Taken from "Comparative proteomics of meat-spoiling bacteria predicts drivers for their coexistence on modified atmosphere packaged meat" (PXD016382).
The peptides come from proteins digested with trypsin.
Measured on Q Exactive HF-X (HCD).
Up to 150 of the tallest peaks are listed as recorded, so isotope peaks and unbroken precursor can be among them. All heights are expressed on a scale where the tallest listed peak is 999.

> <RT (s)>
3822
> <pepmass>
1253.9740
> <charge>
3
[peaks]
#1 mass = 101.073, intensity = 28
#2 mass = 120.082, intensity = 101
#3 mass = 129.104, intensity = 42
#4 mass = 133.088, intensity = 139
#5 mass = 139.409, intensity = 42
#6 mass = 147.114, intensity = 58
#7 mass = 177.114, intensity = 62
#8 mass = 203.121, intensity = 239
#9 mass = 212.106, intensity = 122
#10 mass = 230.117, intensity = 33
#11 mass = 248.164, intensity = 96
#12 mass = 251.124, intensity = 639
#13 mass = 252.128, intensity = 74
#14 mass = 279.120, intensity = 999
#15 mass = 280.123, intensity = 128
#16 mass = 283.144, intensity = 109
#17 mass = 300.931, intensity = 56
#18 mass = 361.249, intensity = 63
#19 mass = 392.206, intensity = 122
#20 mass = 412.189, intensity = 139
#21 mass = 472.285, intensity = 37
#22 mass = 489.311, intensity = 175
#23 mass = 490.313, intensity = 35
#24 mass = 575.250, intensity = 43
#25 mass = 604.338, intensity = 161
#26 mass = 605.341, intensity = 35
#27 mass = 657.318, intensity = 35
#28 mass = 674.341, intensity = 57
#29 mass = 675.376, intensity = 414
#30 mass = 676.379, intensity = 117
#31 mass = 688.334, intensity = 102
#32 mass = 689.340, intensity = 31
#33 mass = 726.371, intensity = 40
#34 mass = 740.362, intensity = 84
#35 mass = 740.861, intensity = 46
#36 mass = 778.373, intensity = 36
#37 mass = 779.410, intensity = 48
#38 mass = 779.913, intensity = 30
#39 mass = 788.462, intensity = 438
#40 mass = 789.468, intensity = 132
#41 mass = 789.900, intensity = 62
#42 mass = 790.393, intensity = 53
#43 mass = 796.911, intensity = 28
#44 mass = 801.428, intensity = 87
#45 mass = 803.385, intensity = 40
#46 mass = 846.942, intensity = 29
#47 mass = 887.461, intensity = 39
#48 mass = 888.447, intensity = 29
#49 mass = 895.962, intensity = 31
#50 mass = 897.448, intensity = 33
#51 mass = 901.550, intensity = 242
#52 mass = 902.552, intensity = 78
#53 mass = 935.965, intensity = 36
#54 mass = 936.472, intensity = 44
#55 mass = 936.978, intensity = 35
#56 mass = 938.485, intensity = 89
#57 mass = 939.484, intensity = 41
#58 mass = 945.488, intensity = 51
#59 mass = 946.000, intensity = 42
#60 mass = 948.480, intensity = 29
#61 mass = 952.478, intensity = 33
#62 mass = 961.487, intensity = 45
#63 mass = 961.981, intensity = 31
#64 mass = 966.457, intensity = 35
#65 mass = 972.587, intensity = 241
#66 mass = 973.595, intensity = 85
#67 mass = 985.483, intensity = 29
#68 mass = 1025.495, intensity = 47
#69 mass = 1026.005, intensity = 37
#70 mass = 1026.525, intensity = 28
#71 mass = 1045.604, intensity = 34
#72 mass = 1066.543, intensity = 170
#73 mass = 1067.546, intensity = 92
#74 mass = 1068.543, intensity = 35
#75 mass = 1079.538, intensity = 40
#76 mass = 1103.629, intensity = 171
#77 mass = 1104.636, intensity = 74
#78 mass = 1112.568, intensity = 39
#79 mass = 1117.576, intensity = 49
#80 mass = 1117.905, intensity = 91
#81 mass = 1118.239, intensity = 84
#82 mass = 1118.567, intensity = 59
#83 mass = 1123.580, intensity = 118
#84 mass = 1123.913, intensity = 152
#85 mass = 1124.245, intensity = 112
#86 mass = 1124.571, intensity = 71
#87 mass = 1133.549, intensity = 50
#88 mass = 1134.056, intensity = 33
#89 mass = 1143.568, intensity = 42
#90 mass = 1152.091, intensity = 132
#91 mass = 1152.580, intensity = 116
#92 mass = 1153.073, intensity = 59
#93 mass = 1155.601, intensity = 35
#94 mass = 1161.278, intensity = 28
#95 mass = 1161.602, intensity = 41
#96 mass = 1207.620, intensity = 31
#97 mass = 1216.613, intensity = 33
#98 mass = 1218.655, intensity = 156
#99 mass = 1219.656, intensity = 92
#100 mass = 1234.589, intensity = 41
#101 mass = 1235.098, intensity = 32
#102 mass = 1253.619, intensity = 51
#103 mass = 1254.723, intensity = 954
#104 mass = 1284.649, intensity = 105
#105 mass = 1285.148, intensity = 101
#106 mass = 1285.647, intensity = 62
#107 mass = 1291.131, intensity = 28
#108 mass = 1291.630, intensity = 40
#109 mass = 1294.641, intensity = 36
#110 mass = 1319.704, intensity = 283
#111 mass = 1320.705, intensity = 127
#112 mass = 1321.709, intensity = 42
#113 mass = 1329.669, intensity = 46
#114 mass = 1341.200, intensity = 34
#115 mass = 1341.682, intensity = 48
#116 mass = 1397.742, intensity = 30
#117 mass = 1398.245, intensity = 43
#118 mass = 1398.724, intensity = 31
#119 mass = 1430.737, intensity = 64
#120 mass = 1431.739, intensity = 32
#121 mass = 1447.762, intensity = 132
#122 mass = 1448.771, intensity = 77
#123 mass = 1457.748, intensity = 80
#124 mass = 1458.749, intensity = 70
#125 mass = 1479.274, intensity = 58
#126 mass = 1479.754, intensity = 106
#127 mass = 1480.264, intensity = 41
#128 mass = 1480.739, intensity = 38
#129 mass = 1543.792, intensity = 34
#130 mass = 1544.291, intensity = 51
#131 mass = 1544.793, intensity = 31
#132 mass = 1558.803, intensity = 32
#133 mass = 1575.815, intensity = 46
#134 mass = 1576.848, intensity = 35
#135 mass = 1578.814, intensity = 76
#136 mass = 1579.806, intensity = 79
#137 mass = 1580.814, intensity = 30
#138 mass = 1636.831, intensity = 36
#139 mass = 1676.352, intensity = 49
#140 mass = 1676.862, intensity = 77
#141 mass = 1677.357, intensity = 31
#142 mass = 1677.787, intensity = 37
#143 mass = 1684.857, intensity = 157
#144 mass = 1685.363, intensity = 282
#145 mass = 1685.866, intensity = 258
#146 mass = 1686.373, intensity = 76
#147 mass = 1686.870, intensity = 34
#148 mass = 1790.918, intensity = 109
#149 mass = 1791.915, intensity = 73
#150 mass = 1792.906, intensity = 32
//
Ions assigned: 101.07 -> imm. Q, 120.08 -> imm. F, 129.10 -> y1-H2O, 147.11 -> y1, 212.11 -> internal PN, 230.12 -> internal TQ, 248.16 -> y2, 251.12 -> a2, 252.13 -> a2 isotope, 279.12 -> b2, 280.12 -> b2 isotope, 283.14 -> internal PNA, 361.25 -> y3, 392.21 -> b3, 412.19 -> internal PNAE, 472.29 -> y4-NH3, 489.31 -> y4, 490.31 -> y4 isotope, 575.25 -> internal PNAEY, 604.34 -> y5, 605.34 -> y5 isotope, 657.32 -> b6-NH3, 674.34 -> b6, 675.38 -> y6, 676.38 -> y6 isotope, 779.41 -> y14-H2O^2, 779.91 -> y14-H2O^2 isotope, 788.46 -> y7, 789.47 -> y7 isotope, 803.39 -> b7, 895.96 -> y17^2, 901.55 -> y8, 902.55 -> y8 isotope, 935.97 -> b17^2, 936.47 -> b17^2 isotope, 936.98 -> b17^2 2nd isotope, 966.46 -> b8, 972.59 -> y9, 973.60 -> y9 isotope, 1079.54 -> b9, 1103.63 -> y10, 1104.64 -> y10 isotope, 1123.58 -> y32^3, 1123.91 -> y32^3 isotope, 1124.25 -> y32^3 2nd isotope, 1124.57 -> y32^3 3rd isotope, 1143.57 -> y23-NH3^2, 1152.09 -> y23^2, 1218.66 -> y11, 1219.66 -> y11 isotope, 1284.65 -> y25^2, 1285.15 -> y25^2 isotope, 1285.65 -> y25^2 2nd isotope, 1319.70 -> y12, 1320.71 -> y12 isotope, 1321.71 -> y12 2nd isotope, 1341.20 -> y26^2, 1397.74 -> y27^2, 1398.25 -> y27^2 isotope, 1430.74 -> y13-NH3, 1431.74 -> y13-NH3 isotope, 1447.76 -> y13, 1448.77 -> y13 isotope, 1457.75 -> b12, 1458.75 -> b12 isotope, 1479.27 -> y28^2, 1543.79 -> y29^2, 1544.29 -> y29^2 isotope, 1544.79 -> y29^2 2nd isotope, 1558.80 -> y14-NH3, 1575.82 -> y14, 1684.86 -> y32^2, 1685.36 -> y32^2 isotope, 1685.87 -> y32^2 2nd isotope, 1686.37 -> y32^2 3rd isotope, 1790.92 -> y17, 1791.92 -> y17 isotope, 1792.91 -> y17 2nd isotope
Candidates, best first:
#1 FMLPNAEYLIHQPMGGAVGGTQQTDMAIIADQLTK (prob. 0.99)
Modified residues: none
Molecular formula: C165H263N43O51S3
Theoretical neutral mass: 3758.8470 Da
Mass error: +14.1 ppm
Matched intensity: 65%
Bond coverage: 24 of 34
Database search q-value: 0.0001